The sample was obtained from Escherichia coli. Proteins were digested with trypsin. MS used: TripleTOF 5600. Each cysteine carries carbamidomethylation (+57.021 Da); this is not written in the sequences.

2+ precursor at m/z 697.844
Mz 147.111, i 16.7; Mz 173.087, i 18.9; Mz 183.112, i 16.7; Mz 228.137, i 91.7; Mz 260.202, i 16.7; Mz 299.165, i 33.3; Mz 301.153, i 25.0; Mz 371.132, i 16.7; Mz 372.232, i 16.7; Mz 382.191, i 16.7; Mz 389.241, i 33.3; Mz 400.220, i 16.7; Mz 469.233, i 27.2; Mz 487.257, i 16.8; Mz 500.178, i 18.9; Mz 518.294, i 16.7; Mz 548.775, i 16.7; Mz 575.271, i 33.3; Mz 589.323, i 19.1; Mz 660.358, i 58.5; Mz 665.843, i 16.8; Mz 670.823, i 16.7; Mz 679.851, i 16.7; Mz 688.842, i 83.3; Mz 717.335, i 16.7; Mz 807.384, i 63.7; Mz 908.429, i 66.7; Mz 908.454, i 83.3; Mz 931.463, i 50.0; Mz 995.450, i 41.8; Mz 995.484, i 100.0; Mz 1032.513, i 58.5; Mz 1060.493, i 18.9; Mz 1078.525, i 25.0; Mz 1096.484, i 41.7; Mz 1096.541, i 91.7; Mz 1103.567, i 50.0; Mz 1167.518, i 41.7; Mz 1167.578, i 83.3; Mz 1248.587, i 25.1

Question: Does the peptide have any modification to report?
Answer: Yes, this peptide has oxidation on M8.

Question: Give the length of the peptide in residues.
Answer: The peptide has 14 residues.

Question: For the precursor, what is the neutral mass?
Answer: Mass (neutral) 1393.673 Da, computed as (m/z − 1.00728) × 2.

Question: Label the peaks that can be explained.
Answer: y1 +K 147.111; y2 +I 260.202; y3 +E 389.241; y4 +E 518.294; y5 +A 589.323; y6 +A 660.358; y7 +M(ox) 807.384; y8 +T 908.429; y9 +S 995.484; y10 +T 1096.541; y10^2 548.775; y11 +A 1167.578; b3 +GAV 228.137; b5 +AT 400.220; b6 +S 487.257; b13 1248.587; y10-18 1078.525; y11-64 1103.567; y11-18^2 575.271; b6-18 469.233; b8-18 717.335; parent-18^2 688.842

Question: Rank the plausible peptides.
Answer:
- GAVATSTM(ox)AAEEIK [99%]

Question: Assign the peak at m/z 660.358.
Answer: Peak at m/z 660.358, assigned y6: the last 6 residues (AAEEIK), charge 1+.

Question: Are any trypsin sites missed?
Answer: No missed sites.